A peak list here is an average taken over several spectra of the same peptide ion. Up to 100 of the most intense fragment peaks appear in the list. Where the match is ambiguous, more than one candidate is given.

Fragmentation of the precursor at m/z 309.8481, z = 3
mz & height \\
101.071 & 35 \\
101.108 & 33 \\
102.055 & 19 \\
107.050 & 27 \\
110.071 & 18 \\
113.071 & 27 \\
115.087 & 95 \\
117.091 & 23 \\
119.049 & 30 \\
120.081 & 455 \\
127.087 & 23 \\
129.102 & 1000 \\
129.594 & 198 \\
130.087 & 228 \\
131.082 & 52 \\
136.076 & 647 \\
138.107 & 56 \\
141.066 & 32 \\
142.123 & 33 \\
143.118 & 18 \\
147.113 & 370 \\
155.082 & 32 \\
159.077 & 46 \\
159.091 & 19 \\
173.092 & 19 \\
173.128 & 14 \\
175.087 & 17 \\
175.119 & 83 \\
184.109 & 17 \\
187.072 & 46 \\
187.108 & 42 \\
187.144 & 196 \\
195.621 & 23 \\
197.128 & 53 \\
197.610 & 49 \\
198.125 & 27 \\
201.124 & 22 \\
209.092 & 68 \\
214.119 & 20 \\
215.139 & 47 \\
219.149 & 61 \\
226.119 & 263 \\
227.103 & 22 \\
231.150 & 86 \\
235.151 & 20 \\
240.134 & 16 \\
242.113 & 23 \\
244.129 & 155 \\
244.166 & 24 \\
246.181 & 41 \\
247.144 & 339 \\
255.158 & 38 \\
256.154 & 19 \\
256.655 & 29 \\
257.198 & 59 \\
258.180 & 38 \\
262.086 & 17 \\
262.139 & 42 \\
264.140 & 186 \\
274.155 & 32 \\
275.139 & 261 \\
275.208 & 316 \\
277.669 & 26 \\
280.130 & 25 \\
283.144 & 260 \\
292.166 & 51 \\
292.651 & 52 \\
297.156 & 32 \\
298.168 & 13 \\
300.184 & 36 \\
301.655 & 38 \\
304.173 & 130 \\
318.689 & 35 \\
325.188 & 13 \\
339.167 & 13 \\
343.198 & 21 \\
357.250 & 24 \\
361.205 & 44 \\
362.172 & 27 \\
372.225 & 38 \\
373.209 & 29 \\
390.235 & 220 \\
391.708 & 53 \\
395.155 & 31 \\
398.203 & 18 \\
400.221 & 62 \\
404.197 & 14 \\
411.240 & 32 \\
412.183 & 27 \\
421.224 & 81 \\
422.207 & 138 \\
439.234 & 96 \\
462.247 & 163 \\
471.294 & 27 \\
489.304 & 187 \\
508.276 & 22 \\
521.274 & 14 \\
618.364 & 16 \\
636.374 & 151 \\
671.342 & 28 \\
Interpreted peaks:
y1 147.113
y2 275.208
y2(2+) 138.107
y3 390.235
y3(2+) 195.621
y4 489.304
y5 636.374
y5(2+) 318.689
y6(2+) 400.221
b2 292.166
b3 439.234
y1-18 129.102
y1-17 130.087
y2-18 257.198
y2-17 258.180
y2-17(2+) 129.594
y3-18 372.225
y3-17 373.209
y3-17(2+) 187.108
y4-18 471.294
y5-18 618.364
y6-17(2+) 391.708
b2-18 274.155
b2-17 275.139
b3-18 421.224
b3-17 422.207
b4-17 521.274
a1 101.108
a3 411.240
prec-17(3+) 304.173
int(FV-28) 219.149
int(DK) 244.129
int(FV) 247.144
int(VDK) 343.198
int(FVD) 362.172
imm. F 120.081
imm. Y 136.076
Sequence: KYFVDKK
Est. probability: 99%
Modifications: none
Theoretical neutral mass: 926.5226 Da
Intensity explained: 66%
Protein match: Glutaredoxin 2 (grxB, P0AC59)
Protein positions: 120-126
Taxon: Escherichia coli
Stretches of unproven order: none

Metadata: The material is from Escherichia coli. For these spectra the fragmentation method was HCD.